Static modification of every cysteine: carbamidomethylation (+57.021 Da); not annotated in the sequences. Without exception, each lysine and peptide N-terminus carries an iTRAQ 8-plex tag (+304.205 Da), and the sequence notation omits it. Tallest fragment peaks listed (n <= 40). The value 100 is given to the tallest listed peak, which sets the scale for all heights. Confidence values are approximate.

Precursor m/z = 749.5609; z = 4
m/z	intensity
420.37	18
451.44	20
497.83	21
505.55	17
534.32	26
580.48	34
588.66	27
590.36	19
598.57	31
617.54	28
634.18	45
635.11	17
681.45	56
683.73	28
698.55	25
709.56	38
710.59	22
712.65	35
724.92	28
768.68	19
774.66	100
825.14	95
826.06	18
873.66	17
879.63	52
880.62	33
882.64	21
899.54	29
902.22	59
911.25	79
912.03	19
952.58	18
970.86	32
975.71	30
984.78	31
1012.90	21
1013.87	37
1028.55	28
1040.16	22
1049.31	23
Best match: DNFW(diox)EM(ox)GDTGPCGPCSEIHYDR (85%)
PTMs: dioxidation on W4 and oxidation on M6; Intensity explained: 45%; Backbone bonds with an ion: 12 of 21; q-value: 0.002; Protein match: Alanine--tRNA ligase, cytoplasmic (Aars1, P50475); Neutral mass: 2994.214 Da
Peak annotations: 590.36 [y4] | 617.54 [y10(2+)] | 497.83 [y12(3+) +PC] | 774.66 [y13(2+) +G] | 825.14 [y14(2+) +T] | 882.64 [y15(2+) +D] | 911.25 [y16(2+) +G] | 984.78 [y17(2+) +M(ox)] | 1049.31 [y18(2+) +E] | 420.37 [b1 +D] | 534.32 [b2 +N] | 681.45 [b3 +F] | 899.54 [b4 +W(diox)] | 1028.55 [b5 +E] | 1040.16 [y18-H2O(2+)]

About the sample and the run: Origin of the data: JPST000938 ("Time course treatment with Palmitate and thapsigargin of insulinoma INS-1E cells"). Origin (species): Rattus rattus. Conditions of this sample: material: INS-1E insulinoma cells; strain: INS-1E. Peptides were generated by digestion with trypsin. The spectra come from LTQ Orbitrap Velos, and fragmentation was by CID. Fragment masses are of low resolution, good to about 0.5 m/z.